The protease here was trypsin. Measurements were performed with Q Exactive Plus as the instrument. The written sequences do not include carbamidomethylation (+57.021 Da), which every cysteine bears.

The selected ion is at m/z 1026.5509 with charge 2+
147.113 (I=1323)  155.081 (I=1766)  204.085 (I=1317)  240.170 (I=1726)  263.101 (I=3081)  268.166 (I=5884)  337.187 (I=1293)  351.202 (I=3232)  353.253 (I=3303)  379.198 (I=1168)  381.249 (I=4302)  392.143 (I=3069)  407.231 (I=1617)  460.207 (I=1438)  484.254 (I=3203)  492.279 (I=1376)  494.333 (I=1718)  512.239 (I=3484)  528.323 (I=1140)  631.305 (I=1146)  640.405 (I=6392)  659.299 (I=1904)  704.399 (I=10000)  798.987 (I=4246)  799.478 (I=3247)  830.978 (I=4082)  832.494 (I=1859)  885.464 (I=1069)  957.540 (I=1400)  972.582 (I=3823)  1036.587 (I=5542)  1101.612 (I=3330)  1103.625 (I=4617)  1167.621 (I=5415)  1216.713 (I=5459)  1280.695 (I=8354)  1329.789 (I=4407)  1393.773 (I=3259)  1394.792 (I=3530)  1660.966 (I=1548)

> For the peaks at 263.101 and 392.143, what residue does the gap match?
The spacing comes out at 129.042. That corresponds to glutamate (E), residue mass 129.043.

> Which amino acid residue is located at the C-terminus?
The residue is lysine (K).

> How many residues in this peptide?
Its length is 18 residues.

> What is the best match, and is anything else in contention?
FDEPGLILMGFKPTVM(ox)LK (prob. 0.99)

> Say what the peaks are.
y1 = 147.113, PG internal = 155.081, b2 = 263.101, PGL internal = 268.166, PGLI internal = 381.249, b3 = 392.143, y3 = 407.231, PGLIL internal = 494.333, a6 = 631.305, y6-64 = 640.405, b6 = 659.299, y6 = 704.399, y15(2+) = 830.978, y7 = 832.494, b8 = 885.464, y9-64 = 972.582, y9 = 1036.587, y10-64 = 1103.625, y10 = 1167.621, y11-64 = 1216.713, y11 = 1280.695, y12-64 = 1329.789, y12 = 1393.773, y15 = 1660.966